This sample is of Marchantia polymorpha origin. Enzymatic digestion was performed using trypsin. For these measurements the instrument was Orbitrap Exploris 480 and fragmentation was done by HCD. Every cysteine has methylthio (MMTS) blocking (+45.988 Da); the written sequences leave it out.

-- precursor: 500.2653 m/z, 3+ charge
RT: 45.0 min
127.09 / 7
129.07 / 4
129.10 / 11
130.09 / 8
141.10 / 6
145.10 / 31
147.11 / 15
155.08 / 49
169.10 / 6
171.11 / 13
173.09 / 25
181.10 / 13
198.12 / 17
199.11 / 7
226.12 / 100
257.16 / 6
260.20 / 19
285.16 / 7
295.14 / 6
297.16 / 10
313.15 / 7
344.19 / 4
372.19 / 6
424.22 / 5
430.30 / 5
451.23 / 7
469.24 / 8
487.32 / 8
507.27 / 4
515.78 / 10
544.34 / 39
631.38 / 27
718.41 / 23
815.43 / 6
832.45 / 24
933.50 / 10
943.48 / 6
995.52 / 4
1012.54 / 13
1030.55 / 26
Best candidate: ATAPQPTNSSGGGILK, probability 99%
Chemical formula: C63H107N19O23; Monoisotopic mass: 1497.7787 Da; Precursor error: -3.1 ppm; Intensity explained: 91%; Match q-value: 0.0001; Protein: dynamin GTPase (AXG93_1838s1110, A0A176WGT2); Order not fixed by the main ion series: A1-T2, A3-Q5, G13-I14
Explained peaks: 129.10 = y1-H2O, 130.09 = y1-NH3, 141.10 = int. AP-CO, 145.10 = a2, 147.11 = y1, 155.08 = b2-H2O, 169.10 = int. AP, 171.11 = int. GI, 173.09 = b2, 181.10 = int. PT-H2O, 199.11 = int. PT, 226.12 = b3-H2O, 260.20 = y2, 285.16 = int. GGGI, 295.14 = int. PTN-H2O, 297.16 = int. APQ, 313.15 = int. PTN, 424.22 = int. PQPT, 430.30 = y4, 451.23 = b5-H2O, 469.24 = b5, 487.32 = y5, 507.27 = y11-NH3^2, 515.78 = y11^2, 544.34 = y6, 631.38 = y7, 718.41 = y8, 815.43 = y9-NH3, 832.45 = y9, 933.50 = y10, 1012.54 = y11-H2O, 1030.55 = y11